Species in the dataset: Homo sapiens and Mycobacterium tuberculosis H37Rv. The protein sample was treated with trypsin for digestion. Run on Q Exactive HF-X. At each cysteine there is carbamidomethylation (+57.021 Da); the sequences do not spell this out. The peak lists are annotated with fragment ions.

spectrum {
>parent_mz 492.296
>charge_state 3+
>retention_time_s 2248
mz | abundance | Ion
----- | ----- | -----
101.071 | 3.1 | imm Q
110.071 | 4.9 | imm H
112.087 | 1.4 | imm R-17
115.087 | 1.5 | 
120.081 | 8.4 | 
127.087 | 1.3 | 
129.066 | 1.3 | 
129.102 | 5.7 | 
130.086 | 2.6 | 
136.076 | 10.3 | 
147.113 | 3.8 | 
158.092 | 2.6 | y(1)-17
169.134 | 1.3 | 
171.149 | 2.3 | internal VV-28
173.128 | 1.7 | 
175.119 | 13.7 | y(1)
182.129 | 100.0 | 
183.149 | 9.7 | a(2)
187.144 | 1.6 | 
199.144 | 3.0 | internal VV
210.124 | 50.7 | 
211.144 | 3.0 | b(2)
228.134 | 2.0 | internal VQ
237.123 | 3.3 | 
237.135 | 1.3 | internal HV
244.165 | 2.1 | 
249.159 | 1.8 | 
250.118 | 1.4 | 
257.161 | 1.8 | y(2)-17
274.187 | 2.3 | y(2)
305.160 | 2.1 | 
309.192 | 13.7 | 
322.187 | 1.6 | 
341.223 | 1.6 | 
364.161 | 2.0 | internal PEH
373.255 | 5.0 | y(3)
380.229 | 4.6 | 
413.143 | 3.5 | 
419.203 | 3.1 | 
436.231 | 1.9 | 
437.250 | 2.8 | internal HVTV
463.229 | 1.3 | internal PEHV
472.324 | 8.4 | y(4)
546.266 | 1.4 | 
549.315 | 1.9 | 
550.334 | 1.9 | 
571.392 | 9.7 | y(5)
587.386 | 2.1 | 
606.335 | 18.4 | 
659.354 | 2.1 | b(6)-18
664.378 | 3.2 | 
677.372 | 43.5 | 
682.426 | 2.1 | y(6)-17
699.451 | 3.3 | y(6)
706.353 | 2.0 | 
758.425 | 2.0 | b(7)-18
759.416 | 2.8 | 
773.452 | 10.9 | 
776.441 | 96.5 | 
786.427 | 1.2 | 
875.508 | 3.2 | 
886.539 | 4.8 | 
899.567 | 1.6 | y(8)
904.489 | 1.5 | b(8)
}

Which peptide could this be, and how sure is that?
{"LPEHVTVQVVVVR": 0.99}

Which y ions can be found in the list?
y1, y2, y3, y4, y5, y6 and y8.

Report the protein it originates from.
Beta-parvin (PARVB, Q9HBI1, Homo sapiens), residues 199 to 211.